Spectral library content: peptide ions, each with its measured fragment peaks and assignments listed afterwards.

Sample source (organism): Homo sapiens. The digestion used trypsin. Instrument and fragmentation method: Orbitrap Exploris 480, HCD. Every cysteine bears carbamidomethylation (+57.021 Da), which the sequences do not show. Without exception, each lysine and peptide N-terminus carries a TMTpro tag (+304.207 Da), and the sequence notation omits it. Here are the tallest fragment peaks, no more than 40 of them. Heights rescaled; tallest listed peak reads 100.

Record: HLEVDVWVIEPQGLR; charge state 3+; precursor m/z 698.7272
159.091 34% = imm. W
175.118 9% = y1
185.164 3%
207.642 3%
221.640 8% = b1++
226.118 4% = int(PQ)
243.133 4% = int(LE)
258.159 7% = int(VW-CO)
278.182 9% = b2++
283.139 3% = int(PQG)
285.671 3% = y5++
286.154 5% = int(VW)
305.214 3% = intact tag
328.705 7%
342.703 41% = b3++
345.223 3% = y3
378.240 3%
392.237 10% = b4++
414.277 5% = a1
440.745 3% = b5-H2O++
442.272 30% = b1
449.249 3%
449.750 100% = b5++
451.319 3%
485.287 7%
499.284 13% = b6++
553.308 9% = y5-NH3
555.356 10% = b2
570.334 46% = y5
592.324 4% = b7++
641.857 3% = b8++
681.367 3% = y6-H2O
684.398 13% = b3
783.466 4% = b4
812.460 48% = y7
898.493 26% = b5
911.528 31% = y8
997.561 15% = b6
1097.608 22% = y9
1311.704 4% = y11
Confidence: high

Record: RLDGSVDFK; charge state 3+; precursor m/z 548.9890
110.071 15%
120.081 35% = imm. F
175.119 19%
201.123 10%
230.170 26%
232.176 8%
233.180 17%
247.128 10%
279.133 29%
305.214 82% = intact tag
322.221 23%
323.224 100%
345.216 35% = b3++
388.287 10%
451.319 43% = y1
452.779 11%
524.290 65% = b7++
529.287 10%
598.387 34% = y2
606.830 10%
689.426 15% = b3
713.414 21% = y3
719.399 14%
742.411 27%
742.912 68%
745.421 28%
816.452 13% = b5-NH3
887.435 16%
904.554 9%
956.535 12% = y6
1030.547 9% = b7-NH3
1047.574 42% = b7
1212.654 8%
1306.663 9%
1322.680 15%
1324.679 39%
1326.683 17%
1330.705 9%
1332.705 10%
1334.724 16%
Confidence: high

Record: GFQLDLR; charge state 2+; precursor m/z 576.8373
110.071 2%
112.087 1% = imm. R-NH3
115.086 1%
116.070 1%
120.081 3% = imm. F
136.075 2%
156.113 3%
158.092 4% = y1-NH3
175.119 20% = y1
201.123 1% = int(LD-CO)
229.118 1% = int(LD)
230.170 4%
233.180 1%
271.176 6% = y2-NH3
288.202 100% = y2
305.214 4% = intact tag
323.224 3%
357.224 2%
362.235 3% = b1
368.192 1%
385.219 2% = y3-H2O
386.203 2% = y3-NH3
403.229 7% = y3
418.296 1%
451.319 2%
481.308 2% = a2
509.303 5% = b2
526.330 2%
609.367 2% = a3
637.362 9% = b3
722.451 1% = a4
750.444 4% = b4
768.455 2%
865.472 17% = b5
974.507 1%
991.532 5%
992.533 6%
995.543 6%
996.545 6%
997.549 7%
Confidence: high

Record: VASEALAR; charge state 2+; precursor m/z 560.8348
110.071 17%
116.070 11%
120.081 8%
136.076 10%
158.092 17% = y1-NH3
175.119 88% = y1
200.139 19%
229.129 11% = y2-NH3
230.170 21%
233.180 8%
305.214 25% = intact tag
323.225 16%
359.156 8% = int(ASEA)
376.288 8% = a1
388.287 9%
404.281 18% = b1
430.276 27% = y4
433.273 11%
451.320 23%
475.320 11% = b2
504.309 19%
528.822 9%
566.293 10%
691.393 34% = b4
717.386 23% = y7
729.386 9%
730.391 11%
762.430 44% = b5
829.460 9%
875.516 11% = b6
891.501 14%
943.505 8%
948.525 15%
959.529 35%
960.528 86%
963.539 66%
964.540 76%
965.546 92%
966.544 100%
990.533 8%
Confidence: high